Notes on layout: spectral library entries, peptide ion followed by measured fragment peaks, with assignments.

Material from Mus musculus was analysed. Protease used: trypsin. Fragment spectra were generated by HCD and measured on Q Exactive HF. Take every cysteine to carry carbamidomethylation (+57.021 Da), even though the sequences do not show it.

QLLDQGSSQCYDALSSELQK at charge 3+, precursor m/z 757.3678
120.081(1173), 127.087(470), 129.066(505), 129.103(10000) y1-18, 130.087(833) y1-17, 133.043(1494) immonium C(cam),
136.076(2646) immonium Y, 147.113(1010) y1, 155.082(636), 169.098(510), 178.065(751), 187.108(512),
204.081(460), 209.093(681), 214.156(556) a2, 215.103(429), 216.099(603), 226.119(3074),
226.155(583), 229.119(567), 232.075(995), 240.135(508), 242.150(974) b2, 244.130(2072),
244.166(2012), 257.161(724) y2-18, 258.145(1141) y2-17, 275.172(944) y2, 279.098(549), 286.104(479) int(SSE-18),
296.106(550), 301.097(619), 301.187(5098), 303.113(519), 304.115(563) int(SSE), 321.069(961),
323.135(451), 355.235(435) b3, 379.144(920), 388.256(778) y3, 392.106(1519), 394.209(518),
412.220(1609), 417.198(538) int(LSSE), 430.230(2554), 439.129(1097) int(CYD), 452.252(454) b4-18, 463.143(578),
503.229(1561), 529.299(1426), 600.337(2191), 604.331(854) y5, 691.364(2551) y6, 706.266(475),
747.406(2233), 804.448(980) y7, 821.293(660), 875.487(906) y8, 884.891(515), 907.437(2177),
964.407(551), 978.474(3328), 990.510(893) y9, 1107.516(2137)
Match probability: 90%

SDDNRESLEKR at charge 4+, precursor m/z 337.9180
110.072(1382), 112.087(975) immonium R-17, 115.051(1879), 115.087(972), 116.071(706), 120.081(3882),
129.103(8999), 130.087(966), 136.076(1166), 147.113(1130), 153.102(609), 155.118(633),
157.061(2712), 158.093(1212) y1-17, 165.103(1211), 171.113(800), 173.129(1081), 175.072(885) a2,
175.119(10000) y1, 181.097(582), 185.056(2593) b2-18, 200.140(967), 203.067(1586) b2, 207.627(723) y3-18(2+),
231.062(583) int(DD), 240.135(1179), 254.125(615), 254.150(569), 271.151(637) int(NR), 272.172(1246),
275.208(947), 286.188(1086) y2-17, 297.193(833), 303.214(7695) y2, 316.690(602) y5(2+), 320.682(1093),
325.162(1185), 342.250(576), 346.246(635), 353.219(612), 370.245(3506), 386.178(573) int(DNR),
397.220(567), 400.195(645) int(NRE), 400.267(2496), 414.246(2277) y3-18, 415.230(548) y3-17, 432.257(6255) y3,
439.242(593), 443.298(2269), 459.232(862), 471.305(1113), 487.227(1938) int(NRES), 501.206(829) int(DDNR),
511.300(556), 516.284(1503) y8(2+), 528.326(1367), 545.342(1768) y4, 574.258(635), 602.254(1545),
632.374(1166) y5, 689.288(635) a6, 699.271(815) b6-18, 717.282(1199) b6
Match probability: 99%

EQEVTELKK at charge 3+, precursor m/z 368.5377
110.072(1204), 120.081(397), 128.107(317), 129.066(4583), 129.103(10000) y1-18, 130.050(401),
130.087(2004) y1-17, 136.076(983), 138.092(588), 140.071(786), 147.113(2461) y1, 155.118(316),
156.102(332), 158.093(320), 159.077(379), 167.082(546), 173.129(617), 175.119(867),
183.113(3586), 185.093(432), 195.077(1368), 197.129(605), 201.124(3000), 203.103(1310),
211.108(475), 212.104(1164), 213.087(862), 223.072(778), 231.098(2050), 237.124(2920),
240.098(2812) b2-18, 240.135(332), 241.082(1190) b2-17, 242.187(2078), 249.099(306), 250.166(454) y4-18(2+),
255.146(836), 257.198(638) y2-18, 258.109(308) b2, 258.182(408) y2-17, 260.197(349), 272.172(346),
275.208(1976) y2, 276.167(487), 294.145(1243), 309.695(506) y5(2+), 312.156(1031), 324.119(509),
344.182(464) int(TEL), 352.114(1146), 371.229(324) int(ELK), 373.220(386), 388.292(2167) y3, 405.178(1355),
423.188(1006), 428.262(455), 441.198(316), 454.278(406), 472.289(1962), 499.325(992) y4-18,
517.336(1542) y4, 534.252(1005), 618.383(2830) y5, 662.348(428)
Match probability: 99%

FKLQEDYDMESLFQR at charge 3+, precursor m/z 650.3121
110.072(1724), 120.081(10000) immonium F, 127.087(543), 129.103(5747), 130.087(820), 136.076(5562) immonium Y,
147.113(1170), 158.093(850) y1-17, 159.092(732), 165.103(594), 171.077(815), 173.092(580),
173.129(1642) int(SL-28), 175.119(4546) y1, 177.103(1860), 185.092(504), 187.144(656), 191.118(571),
197.129(475), 199.072(536), 199.108(507), 201.124(1042) int(SL), 205.098(920), 213.087(1418),
215.140(583), 219.113(459), 226.119(726), 231.113(475), 233.165(1932) int(LF-28), 235.119(905),
242.150(1099) int(LQ), 249.124(533), 251.103(931) int(DY-28), 261.090(466) int(ME), 261.160(497) int(LF), 276.135(1292) int(FQ),
276.171(955) b2, 279.098(638) int(DY), 283.144(567), 284.124(503), 286.151(1232) y2-17, 293.114(964),
296.125(736), 303.178(1260) y2, 303.309(543), 314.135(860), 359.241(626), 377.203(522),
389.255(527) b3, 416.192(622), 433.220(905) y3-17, 450.247(4775) y3, 563.331(2021) y4, 572.247(481),
589.284(1293), 631.330(565), 761.392(1356), 779.407(2983) y6, 832.401(1152), 910.447(917) y7,
924.434(676), 925.436(712), 1025.473(598) y8, 1039.473(1097) b8
Match probability: 98%